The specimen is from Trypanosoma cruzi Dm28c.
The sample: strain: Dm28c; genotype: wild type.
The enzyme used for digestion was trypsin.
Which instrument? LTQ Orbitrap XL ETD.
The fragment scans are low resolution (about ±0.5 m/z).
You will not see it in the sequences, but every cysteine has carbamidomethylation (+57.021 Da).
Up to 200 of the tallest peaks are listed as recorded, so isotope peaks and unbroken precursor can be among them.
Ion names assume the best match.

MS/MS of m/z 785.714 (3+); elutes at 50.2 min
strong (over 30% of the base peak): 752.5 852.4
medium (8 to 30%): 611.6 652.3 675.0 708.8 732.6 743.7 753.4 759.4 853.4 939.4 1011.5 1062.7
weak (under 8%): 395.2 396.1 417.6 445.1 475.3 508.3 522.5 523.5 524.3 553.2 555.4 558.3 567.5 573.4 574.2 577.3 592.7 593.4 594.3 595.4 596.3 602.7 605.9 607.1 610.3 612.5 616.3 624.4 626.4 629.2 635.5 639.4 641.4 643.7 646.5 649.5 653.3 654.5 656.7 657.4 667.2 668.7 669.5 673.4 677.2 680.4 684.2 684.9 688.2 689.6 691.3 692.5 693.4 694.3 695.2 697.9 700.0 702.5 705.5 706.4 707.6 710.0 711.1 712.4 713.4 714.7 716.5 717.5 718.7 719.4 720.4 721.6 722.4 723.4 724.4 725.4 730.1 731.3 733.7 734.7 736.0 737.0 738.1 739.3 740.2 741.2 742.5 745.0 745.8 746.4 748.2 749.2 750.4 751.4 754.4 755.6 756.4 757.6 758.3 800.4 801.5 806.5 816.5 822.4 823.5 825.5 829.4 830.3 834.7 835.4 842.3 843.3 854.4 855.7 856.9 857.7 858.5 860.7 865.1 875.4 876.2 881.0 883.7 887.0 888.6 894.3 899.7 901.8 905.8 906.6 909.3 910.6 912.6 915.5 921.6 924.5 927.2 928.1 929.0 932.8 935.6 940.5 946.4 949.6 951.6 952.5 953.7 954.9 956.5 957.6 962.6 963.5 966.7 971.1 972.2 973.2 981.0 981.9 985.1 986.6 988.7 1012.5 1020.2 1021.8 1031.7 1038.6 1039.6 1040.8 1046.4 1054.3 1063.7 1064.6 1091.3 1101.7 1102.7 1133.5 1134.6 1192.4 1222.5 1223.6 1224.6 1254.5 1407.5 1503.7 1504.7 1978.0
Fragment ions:
395.2: y3 +YGR
508.3: y4 +L
595.4: y5 +S
652.3: y6 +G
939.4: y9 +SAE
1222.5: y11 +PW
611.6: y11²⁺
593.4: b7
724.4: b8 +M
1046.4: b11 +QPP
1133.5: b12 +S
708.8: b14²⁺ +PW
924.5: b19²⁺
981.0: b20²⁺ +L
577.3: y5-H2O
752.5: y14²⁺ or b15²⁺
852.4: y8 or b9
1062.7: b21²⁺ or y21-H2O²⁺
594.3: b7 M+1
596.3: y5 M+1
653.3: y6 M+1
940.5: y9 M+1
1134.6: b12 M+1
1223.6: y11 M+1
Top hit: RGPPGAGMQPPSPWSAEGSLYGR (99%)
Modified residues: none
Elemental formula: C103H155N31O31S
Theoretical neutral mass: 2354.1226 Da
Explained intensity: 34%
Backbone bonds with an ion: 9 of 22
Precursor neutral mass: 2354.120 Da
Order not shown by the fragments: R1-G7, Q9-P11, P13-W14, S15-E17, Y21-R23